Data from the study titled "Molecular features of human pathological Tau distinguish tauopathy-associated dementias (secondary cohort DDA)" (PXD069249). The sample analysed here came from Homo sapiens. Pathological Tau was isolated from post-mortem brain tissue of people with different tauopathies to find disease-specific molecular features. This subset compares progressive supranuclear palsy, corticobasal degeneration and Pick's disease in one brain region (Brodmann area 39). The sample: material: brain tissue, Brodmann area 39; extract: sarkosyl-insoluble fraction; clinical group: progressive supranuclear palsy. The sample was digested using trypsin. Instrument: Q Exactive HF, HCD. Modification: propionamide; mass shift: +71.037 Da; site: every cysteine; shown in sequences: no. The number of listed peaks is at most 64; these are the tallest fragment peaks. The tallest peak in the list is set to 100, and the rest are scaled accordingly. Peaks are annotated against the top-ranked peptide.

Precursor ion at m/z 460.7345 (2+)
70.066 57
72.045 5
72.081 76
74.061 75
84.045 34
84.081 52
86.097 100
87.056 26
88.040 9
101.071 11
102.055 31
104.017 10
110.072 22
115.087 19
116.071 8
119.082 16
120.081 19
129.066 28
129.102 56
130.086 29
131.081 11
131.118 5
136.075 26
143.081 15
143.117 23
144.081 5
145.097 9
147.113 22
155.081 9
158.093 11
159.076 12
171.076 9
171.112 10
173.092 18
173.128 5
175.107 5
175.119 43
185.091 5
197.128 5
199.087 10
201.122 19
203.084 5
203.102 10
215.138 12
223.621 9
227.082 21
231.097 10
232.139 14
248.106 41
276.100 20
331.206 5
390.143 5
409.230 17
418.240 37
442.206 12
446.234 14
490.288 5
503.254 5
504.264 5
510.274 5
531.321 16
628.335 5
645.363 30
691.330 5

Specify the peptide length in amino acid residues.
The peptide has 8 residues.

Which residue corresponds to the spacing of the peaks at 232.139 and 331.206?
The observed gap, 99.067, agrees with the residue mass of valine (V), 99.068.

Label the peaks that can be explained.
y1 at 175.119 | y2 at 232.139 | y3 at 331.206 | y4 at 418.240 | y5 at 531.321 | y6 at 645.363 | b2 at 276.100 | b3 at 390.143 | y1-NH3 at 158.093 | y6-NH3 at 628.335 | a1 at 74.061 | a2 at 248.106 | imm V at 72.081 | imm L/I at 86.097 | imm N at 87.056

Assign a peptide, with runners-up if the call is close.
TCNISVGR [99%]

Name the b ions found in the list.
b2 and b3.

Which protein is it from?
Phytanoyl-CoA hydroxylase-interacting protein (PHYHIP, Q92561), residues 323 to 330; the same sequence is also encoded elsewhere (other genes: 1).

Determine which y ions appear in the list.
y1, y2, y3, y4, y5 and y6.

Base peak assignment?
m/z 86.097 is due to imm L/I, that is, the immonium ion of leucine or isoleucine.